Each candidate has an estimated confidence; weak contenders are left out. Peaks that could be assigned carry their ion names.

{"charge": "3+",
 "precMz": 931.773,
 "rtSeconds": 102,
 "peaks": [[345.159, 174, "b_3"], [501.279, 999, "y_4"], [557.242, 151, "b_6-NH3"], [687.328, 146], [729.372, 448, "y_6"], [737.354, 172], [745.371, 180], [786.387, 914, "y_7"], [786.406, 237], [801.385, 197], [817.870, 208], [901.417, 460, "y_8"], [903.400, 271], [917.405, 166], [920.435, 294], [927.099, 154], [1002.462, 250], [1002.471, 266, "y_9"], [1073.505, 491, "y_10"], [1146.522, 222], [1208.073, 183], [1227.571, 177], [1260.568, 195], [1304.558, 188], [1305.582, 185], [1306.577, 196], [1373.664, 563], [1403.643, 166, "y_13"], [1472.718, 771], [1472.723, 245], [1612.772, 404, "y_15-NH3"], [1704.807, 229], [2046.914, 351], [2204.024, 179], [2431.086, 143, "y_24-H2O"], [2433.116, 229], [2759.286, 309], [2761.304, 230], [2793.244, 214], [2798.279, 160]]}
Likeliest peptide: NMVTGAAQ[+0.9840]M[+15.9949]DGAILVC[+57.0215]AATDGPMPQTR
Confidence: tentative
Alternative assignments: NM[+15.9949]VTGAAQMDGAILVC[+57.0215]AATDGPMPQTR at M+1, doubtful
Protein's organism: Chryseobacterium nematophagum

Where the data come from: The sample analysed here came from Chryseobacterium nematophagum. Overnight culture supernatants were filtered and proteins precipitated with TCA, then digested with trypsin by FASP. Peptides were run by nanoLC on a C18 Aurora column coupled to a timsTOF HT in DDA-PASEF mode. Sample conditions: material: culture supernatant (secreted proteins); genotype: wild type; time: overnight culture; extract: TCA precipitation. Protein cleavage by trypsin. What were the spectra measured on? timsTOF HT.